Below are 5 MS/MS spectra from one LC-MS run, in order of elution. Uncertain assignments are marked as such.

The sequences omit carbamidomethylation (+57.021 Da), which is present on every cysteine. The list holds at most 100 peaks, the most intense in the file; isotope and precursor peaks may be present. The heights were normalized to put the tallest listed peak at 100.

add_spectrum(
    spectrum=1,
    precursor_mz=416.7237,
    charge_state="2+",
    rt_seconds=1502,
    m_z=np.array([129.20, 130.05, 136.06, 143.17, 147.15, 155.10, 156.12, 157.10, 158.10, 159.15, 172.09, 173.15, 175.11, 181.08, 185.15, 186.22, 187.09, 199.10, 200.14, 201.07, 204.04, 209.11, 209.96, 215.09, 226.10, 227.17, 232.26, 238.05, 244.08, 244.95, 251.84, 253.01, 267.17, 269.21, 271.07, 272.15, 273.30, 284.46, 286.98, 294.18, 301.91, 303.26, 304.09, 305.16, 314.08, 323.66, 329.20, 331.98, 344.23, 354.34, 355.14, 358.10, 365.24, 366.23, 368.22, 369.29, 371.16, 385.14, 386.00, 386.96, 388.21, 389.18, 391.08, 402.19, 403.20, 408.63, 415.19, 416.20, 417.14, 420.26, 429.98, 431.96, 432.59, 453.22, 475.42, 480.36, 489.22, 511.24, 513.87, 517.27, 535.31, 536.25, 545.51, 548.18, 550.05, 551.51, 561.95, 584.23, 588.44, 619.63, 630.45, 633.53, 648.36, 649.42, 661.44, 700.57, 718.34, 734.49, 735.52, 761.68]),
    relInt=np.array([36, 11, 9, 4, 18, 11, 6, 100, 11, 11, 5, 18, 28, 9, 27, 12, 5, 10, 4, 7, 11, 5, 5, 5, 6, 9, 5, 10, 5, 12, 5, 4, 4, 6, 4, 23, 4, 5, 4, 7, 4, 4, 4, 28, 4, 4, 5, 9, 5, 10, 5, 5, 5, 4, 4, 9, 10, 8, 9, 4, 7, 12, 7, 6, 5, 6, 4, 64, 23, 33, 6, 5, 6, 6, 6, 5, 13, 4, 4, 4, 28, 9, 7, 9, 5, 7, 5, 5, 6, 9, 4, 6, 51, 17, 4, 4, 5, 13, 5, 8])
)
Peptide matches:
#1 ALIDDTGK | 0.99
Identified fragments:
129.20	y1-H2O
147.15	y1
157.10	a2
185.15	b2
204.04	y2
305.16	y3
402.19	y4-H2O
420.26	y4
517.27	y5-H2O
535.31	y5
536.25	y5 M+1
648.36	y6
649.42	y6 M+1

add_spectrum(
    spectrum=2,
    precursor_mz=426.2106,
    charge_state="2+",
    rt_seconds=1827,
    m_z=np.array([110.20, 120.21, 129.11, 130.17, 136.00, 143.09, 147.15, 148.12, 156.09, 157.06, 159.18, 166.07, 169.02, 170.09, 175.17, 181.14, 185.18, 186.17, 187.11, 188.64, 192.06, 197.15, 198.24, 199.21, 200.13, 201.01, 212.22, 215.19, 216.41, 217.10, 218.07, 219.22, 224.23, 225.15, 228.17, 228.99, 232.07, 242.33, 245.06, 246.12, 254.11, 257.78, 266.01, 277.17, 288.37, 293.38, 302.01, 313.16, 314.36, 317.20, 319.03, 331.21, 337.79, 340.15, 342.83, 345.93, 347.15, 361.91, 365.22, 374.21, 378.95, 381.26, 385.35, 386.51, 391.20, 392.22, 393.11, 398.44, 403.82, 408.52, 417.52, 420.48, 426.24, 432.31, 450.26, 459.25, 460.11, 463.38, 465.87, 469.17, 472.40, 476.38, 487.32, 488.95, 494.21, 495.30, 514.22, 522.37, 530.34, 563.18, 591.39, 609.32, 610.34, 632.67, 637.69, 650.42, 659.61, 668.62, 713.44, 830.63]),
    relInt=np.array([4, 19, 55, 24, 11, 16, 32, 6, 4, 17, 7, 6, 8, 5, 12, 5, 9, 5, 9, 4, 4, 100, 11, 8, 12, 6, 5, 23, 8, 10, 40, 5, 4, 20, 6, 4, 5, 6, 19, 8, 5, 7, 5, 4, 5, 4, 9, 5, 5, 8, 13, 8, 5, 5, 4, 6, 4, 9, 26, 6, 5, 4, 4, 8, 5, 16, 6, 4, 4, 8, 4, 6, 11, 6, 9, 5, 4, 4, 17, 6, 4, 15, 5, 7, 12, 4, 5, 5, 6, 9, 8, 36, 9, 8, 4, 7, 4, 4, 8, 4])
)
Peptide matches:
#1 EIDEFAK | 0.98
Identified fragments:
120.21	imm. F
129.11	y1-H2O
147.15	y1
200.13	y2-H2O
215.19	a2
218.07	y2
225.15	b2-H2O
340.15	b3-H2O
361.91	y6 2+
365.22	y3
469.17	b4-H2O
494.21	y4
495.30	y4 M+1
609.32	y5
610.34	y5 M+1

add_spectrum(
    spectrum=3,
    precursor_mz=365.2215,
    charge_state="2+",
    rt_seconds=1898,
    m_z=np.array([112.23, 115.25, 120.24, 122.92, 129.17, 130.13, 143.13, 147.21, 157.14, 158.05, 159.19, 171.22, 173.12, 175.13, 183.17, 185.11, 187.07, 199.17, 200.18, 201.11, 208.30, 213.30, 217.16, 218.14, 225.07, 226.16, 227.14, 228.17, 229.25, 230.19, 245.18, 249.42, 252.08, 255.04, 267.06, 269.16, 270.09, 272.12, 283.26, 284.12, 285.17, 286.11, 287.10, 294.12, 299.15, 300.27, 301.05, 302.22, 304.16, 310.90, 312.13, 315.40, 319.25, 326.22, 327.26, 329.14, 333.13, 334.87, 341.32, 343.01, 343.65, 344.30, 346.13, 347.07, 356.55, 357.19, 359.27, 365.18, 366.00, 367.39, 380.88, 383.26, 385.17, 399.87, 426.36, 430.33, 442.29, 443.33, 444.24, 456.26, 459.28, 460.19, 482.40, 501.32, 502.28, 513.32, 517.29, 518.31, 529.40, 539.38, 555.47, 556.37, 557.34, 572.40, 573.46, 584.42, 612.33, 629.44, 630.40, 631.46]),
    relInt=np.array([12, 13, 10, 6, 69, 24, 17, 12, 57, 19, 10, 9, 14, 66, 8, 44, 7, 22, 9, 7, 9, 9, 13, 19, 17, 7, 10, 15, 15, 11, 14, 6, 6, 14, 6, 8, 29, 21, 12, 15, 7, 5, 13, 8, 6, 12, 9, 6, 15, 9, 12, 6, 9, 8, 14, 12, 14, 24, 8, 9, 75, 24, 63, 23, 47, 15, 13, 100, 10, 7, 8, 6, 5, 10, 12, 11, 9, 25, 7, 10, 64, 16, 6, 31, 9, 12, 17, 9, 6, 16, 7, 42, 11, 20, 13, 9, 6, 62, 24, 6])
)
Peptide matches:
#1 RIGGAGAK | 0.75
#2 something unlisted | 0.25
Identified fragments:
129.17	a1 or y1-H2O
218.14	y2
252.08	b2-H2O
270.09	b2
299.15	a3
327.26	b3
346.13	y4
356.55	precursor-H2O 2+
385.17	y5-H2O

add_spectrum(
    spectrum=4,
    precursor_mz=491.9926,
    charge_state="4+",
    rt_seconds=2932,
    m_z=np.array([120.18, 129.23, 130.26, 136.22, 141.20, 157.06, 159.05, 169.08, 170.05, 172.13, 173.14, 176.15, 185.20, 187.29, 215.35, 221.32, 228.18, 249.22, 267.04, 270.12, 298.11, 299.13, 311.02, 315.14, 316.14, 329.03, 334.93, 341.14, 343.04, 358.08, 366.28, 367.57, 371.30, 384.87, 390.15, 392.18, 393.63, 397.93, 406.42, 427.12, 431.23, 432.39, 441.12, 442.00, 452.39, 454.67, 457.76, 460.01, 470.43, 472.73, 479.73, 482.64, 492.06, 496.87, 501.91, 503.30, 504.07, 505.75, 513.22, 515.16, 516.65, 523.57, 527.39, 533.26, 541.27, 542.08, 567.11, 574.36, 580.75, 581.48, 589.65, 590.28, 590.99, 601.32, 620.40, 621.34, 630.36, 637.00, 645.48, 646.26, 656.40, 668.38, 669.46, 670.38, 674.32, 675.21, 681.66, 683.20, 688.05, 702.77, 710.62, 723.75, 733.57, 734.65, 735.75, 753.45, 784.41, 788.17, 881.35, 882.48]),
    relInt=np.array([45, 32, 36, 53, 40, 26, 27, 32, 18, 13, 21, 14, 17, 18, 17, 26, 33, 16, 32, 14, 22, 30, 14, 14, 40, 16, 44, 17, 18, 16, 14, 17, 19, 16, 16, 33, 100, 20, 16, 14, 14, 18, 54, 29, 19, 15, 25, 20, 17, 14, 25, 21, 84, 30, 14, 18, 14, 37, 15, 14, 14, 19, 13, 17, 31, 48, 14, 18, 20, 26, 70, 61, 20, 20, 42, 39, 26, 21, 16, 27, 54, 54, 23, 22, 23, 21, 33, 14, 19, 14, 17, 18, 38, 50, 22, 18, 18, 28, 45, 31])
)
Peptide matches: unidentified

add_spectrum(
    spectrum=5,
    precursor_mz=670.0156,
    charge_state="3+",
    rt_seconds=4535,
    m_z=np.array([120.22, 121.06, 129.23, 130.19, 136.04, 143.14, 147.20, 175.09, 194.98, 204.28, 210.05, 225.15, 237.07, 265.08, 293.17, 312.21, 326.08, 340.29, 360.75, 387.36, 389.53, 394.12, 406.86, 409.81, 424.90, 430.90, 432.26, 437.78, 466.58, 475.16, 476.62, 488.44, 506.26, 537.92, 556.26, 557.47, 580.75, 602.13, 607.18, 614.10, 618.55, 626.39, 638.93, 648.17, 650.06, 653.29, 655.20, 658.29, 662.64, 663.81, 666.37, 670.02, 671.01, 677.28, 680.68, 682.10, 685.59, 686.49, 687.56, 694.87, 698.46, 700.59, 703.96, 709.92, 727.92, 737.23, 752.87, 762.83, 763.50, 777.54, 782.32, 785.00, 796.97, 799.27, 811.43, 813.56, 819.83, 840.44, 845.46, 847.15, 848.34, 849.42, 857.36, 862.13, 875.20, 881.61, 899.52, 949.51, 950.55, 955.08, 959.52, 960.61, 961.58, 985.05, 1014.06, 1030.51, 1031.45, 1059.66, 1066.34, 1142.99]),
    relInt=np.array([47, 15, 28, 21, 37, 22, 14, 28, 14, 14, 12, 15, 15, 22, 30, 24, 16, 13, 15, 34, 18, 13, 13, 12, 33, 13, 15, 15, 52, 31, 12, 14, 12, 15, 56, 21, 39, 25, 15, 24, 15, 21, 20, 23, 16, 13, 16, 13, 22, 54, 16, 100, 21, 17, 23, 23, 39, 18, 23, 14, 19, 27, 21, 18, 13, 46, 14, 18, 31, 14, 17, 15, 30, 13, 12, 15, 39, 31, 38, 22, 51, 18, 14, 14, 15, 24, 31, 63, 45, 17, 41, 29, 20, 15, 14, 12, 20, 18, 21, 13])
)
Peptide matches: no confident match

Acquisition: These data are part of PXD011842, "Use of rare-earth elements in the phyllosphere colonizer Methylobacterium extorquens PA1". Species: Methylorubrum extorquens PA1. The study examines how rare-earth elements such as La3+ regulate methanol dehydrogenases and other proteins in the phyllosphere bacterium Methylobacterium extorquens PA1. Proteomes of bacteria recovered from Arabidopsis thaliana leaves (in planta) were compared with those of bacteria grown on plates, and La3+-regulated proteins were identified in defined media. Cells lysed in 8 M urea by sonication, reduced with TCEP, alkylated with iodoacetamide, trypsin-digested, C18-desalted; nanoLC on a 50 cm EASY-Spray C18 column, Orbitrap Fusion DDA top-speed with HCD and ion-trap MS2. Sample details: strain: PA1; material: bacterial cells. Cleaved with trypsin. Setup: Orbitrap Fusion, HCD. Expect fragment mass errors of up to 0.5 m/z.